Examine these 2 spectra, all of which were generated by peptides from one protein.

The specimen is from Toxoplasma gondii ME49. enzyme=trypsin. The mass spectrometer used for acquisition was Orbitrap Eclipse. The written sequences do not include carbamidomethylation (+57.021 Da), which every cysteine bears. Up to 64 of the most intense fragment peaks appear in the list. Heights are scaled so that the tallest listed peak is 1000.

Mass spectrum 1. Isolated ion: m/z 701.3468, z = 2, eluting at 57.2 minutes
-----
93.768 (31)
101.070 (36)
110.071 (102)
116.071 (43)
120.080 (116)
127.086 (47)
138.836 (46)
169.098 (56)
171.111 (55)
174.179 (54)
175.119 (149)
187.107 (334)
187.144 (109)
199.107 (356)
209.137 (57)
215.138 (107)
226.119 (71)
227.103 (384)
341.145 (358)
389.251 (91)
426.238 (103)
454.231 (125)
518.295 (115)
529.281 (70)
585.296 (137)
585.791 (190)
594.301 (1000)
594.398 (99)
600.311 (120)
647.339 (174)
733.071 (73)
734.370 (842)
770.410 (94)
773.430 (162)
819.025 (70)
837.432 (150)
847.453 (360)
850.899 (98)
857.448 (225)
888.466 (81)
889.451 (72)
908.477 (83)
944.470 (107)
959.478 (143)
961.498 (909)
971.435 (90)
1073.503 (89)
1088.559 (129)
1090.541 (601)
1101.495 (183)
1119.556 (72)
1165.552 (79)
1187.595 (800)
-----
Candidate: DVPENLSEETLR
Probability: 99%
Other contenders: nothing close
Identified fragments: 175.119: y1; 187.107: a2; 187.144: internal TL-CO; 199.107: internal PE-CO; 215.138: internal TL; 227.103: internal PE; 341.145: internal PEN; 389.251: y3; 454.231: internal PENL; 518.295: y4; 585.296: y10-H2O++; 585.791: y10-NH3++; 594.301: y10++; 647.339: y5; 734.370: y6; 847.453: y7; 944.470: y8-NH3; 961.498: y8; 1090.541: y9; 1187.595: y10

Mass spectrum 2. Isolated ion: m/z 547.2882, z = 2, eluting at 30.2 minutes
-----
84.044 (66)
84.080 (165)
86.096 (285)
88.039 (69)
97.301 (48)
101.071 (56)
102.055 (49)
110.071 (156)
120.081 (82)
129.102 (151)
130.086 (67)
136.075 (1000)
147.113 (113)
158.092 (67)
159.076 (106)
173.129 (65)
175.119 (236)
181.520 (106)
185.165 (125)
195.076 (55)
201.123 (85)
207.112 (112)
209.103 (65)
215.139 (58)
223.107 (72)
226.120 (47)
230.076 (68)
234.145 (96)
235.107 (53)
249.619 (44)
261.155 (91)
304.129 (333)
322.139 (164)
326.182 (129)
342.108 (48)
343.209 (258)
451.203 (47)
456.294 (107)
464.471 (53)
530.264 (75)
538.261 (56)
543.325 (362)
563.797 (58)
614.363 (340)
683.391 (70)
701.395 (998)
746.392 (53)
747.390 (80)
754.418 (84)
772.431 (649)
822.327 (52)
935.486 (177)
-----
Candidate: ASYASASLPAR
Probability: 99%
Other contenders: nothing close
Identified fragments: 86.096: imm(L/I); 136.075: imm(Y); 158.092: y1-NH3; 159.076: b2; 173.129: internal SL-CO; 175.119: y1; 201.123: internal SL; 207.112: internal YA-CO; 235.107: internal YA; 304.129: b3-H2O; 322.139: b3; 326.182: y3-NH3; 343.209: y3; 456.294: y4; 543.325: y5; 614.363: y6; 701.395: y7; 754.418: y8-H2O; 772.431: y8; 935.486: y9

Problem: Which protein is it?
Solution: Uncharacterized protein (TGME49_244460, S8GPR1).

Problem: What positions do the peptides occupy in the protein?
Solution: ASYASASLPAR (46-56), DVPENLSEETLR (414-425).

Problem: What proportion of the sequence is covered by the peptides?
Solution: The peptides include 23 of the 1239 residues of the protein (2%).